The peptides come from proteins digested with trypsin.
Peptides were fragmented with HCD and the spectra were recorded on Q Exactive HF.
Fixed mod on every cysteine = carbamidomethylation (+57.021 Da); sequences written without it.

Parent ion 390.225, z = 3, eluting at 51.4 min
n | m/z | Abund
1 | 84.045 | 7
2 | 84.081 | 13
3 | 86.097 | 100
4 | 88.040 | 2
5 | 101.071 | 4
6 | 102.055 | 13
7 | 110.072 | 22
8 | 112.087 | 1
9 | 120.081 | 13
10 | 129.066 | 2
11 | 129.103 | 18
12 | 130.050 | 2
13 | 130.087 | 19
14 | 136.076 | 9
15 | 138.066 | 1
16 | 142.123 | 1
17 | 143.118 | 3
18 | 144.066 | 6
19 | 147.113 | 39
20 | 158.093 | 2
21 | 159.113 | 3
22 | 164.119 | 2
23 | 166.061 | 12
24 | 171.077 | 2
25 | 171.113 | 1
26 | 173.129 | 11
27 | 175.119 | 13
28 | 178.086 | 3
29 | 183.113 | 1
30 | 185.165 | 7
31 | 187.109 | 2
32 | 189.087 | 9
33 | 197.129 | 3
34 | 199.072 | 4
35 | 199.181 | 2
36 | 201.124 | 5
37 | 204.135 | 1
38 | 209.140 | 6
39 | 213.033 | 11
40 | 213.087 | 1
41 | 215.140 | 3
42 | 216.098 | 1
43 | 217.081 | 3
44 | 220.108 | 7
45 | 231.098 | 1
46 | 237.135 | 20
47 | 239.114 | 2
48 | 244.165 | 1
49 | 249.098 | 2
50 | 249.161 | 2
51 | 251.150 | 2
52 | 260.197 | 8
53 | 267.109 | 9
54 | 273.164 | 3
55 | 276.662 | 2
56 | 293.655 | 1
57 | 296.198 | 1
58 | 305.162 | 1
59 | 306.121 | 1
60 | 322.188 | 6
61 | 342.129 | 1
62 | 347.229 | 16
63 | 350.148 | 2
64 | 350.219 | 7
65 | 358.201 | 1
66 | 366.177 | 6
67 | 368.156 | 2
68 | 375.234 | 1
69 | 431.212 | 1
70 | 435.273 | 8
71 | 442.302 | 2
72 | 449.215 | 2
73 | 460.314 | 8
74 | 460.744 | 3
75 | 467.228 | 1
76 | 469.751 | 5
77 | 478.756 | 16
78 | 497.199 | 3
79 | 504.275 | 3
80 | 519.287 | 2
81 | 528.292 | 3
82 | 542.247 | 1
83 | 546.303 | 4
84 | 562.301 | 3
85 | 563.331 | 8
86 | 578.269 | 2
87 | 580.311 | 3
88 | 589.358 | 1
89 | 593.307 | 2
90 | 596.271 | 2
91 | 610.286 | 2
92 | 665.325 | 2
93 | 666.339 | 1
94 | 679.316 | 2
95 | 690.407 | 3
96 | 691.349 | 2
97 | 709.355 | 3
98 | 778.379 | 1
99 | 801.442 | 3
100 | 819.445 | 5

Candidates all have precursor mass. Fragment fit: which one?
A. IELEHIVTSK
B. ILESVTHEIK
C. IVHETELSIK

Answer C: IVHETELSIK. The counts of b and y ions that match are 2 for A, 3 for B and 12 for C.

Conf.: 99%
Peak annotations: 84.05: imm. E-H2O, 84.08: imm. K-NH3, 86.10: imm. L/I, 102.06: imm. E, 110.07: imm. H, 129.10: y1-H2O, 130.09: y1-NH3, 147.11: y1, 173.13: int LS-CO, 183.11: int LS-H2O, 185.17: a2, 201.12: int LS, 209.14: int VH-CO, 213.09: int ET-H2O, 231.10: int ET, 237.14: int VH, 239.11: int HE-CO, 249.10: int HE-H2O, 260.20: y2, 267.11: int HE, 347.23: y3, 350.15: int HET-H2O, 350.22: b3, 366.18: int VHE, 368.16: int HET, 431.21: int TELS, 442.30: y4-H2O, 460.31: y4, 467.23: int VHET, 469.75: y8-H2O++, 478.76: y8++, 497.20: int HETE, 519.29: y9-H2O++, 528.29: y9++, 562.30: b5-H2O, 580.31: b5, 589.36: y5, 690.41: y6, 709.36: b6, 801.44: y7-H2O, 819.45: y7